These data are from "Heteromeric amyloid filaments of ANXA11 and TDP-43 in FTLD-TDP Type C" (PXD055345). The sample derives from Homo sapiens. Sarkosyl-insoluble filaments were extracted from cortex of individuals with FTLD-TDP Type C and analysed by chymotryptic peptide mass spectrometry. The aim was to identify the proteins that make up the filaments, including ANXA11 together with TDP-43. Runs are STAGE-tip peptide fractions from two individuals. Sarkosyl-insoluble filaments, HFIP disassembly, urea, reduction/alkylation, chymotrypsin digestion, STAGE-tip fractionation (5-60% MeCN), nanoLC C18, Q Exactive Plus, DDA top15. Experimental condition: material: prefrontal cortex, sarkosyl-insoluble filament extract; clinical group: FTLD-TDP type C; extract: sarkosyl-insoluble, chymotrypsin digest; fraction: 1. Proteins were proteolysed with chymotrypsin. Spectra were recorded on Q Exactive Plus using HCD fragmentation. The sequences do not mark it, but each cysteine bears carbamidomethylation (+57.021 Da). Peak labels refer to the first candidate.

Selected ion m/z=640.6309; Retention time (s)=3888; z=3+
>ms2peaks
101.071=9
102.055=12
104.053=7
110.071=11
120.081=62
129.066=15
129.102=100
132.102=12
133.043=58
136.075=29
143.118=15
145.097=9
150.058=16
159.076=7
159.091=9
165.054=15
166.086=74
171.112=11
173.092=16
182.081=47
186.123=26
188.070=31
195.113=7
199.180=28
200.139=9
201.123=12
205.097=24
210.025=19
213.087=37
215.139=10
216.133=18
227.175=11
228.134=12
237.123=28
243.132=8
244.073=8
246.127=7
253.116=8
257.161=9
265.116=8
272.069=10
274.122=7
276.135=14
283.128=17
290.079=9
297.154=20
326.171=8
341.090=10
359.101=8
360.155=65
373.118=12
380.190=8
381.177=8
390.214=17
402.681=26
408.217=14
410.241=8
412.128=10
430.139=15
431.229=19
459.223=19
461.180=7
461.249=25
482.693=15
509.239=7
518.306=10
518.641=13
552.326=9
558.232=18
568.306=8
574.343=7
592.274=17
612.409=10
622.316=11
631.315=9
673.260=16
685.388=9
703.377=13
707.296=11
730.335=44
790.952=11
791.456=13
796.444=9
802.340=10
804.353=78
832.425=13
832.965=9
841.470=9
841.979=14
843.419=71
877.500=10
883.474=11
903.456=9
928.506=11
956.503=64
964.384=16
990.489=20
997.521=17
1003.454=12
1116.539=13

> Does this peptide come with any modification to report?
No reportable modification.

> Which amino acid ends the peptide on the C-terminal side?
L/I, that is, leucine or isoleucine.

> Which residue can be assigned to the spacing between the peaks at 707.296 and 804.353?
Observed 97.057, residue mass 97.053, matched to proline (P).

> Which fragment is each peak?
102.055 -> imm E; 132.102 -> y(1); 133.043 -> imm C(cam); 215.139 -> b(2); 326.171 -> b(3)-H2O; 373.118 -> int(CPD); 402.681 -> y(7)++; 430.139 -> int(PDCG); 461.180 -> int(DCGK); 482.693 -> y(8)++; 558.232 -> int(PDCGK); 592.274 -> y(5); 673.260 -> int(PDCGKD); 707.296 -> y(6); 730.335 -> b(6); 804.353 -> y(7); 843.419 -> b(7); 928.506 -> a(8); 956.503 -> b(8); 964.384 -> y(8); 1116.539 -> b(9)

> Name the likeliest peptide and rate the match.
LTERDDILCPDCGKDI
Probability correct: 99%

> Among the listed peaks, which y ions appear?
y1, y5, y6, y7 and y8.

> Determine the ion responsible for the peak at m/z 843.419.
Ion: b(7). m/z: 843.419. Corresponds to the first 7 residues (LTERDDI), charge 1+.

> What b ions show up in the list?
b2, b6, b7, b8 and b9.

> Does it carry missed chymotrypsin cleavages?
Yes, 2; the enzyme did not cut after L1 and L8.